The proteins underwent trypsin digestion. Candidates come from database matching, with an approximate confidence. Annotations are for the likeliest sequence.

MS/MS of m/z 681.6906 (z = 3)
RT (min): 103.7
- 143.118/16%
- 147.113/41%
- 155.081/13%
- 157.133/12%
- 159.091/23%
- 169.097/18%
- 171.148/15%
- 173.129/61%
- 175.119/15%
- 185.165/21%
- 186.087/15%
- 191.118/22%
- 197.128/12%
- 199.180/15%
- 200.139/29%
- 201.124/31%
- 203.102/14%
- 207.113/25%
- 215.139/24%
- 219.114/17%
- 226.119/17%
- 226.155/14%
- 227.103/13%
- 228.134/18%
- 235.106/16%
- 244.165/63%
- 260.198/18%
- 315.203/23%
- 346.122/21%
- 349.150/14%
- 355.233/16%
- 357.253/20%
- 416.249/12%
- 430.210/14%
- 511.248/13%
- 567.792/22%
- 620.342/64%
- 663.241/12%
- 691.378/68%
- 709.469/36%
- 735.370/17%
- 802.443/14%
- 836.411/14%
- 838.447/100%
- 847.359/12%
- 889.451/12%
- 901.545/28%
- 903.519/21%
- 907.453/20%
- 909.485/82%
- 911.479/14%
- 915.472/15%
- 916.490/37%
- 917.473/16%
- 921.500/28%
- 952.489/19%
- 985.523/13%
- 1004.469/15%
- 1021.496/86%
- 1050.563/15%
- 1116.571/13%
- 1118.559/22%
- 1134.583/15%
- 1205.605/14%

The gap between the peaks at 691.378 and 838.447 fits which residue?
They sit 147.069 apart, and that matches phenylalanine (F) (residue mass 147.068).

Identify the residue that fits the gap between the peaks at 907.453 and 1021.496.
The residue matching the gap of 114.043 is asparagine (N), residue mass 114.043.

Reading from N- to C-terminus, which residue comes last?
Lysine, K.

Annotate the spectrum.
147.113	y1 +K
244.165	y2 +P
315.203	y3 +A
416.249	y4 +T
620.342	y6 +GF
691.378	y7 +A
838.447	y8 +F
909.485	y9 +A
735.370	b6
836.411	b7 +T
907.453	b8 +A
1021.496	b9 +N
511.248	b9^2+
1134.583	b10 +I
567.792	b10^2+
1205.605	b11 +A
226.155	y2-H2O
226.119	b2-H2O
227.103	b2-NH3
889.451	b8-H2O
1004.469	b9-NH3
1116.571	b10-H2O
169.097	int(AP)
173.129	int(LS-CO)
186.087	int(AN)
191.118	int(AF-CO)
200.139	int(NI-CO)
201.124	int(LS)
219.114	int(AF)
228.134	int(NI)

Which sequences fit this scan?
DKLSQYTANIAFAGFTAPK
Est. probability: 99%

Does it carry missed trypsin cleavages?
1, after K2.

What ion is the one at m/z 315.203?
At m/z 315.203 the ion is y3, which denotes the last 3 residues (APK), charge 1+.

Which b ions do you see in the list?
b6, b7, b8, b9, b10 and b11.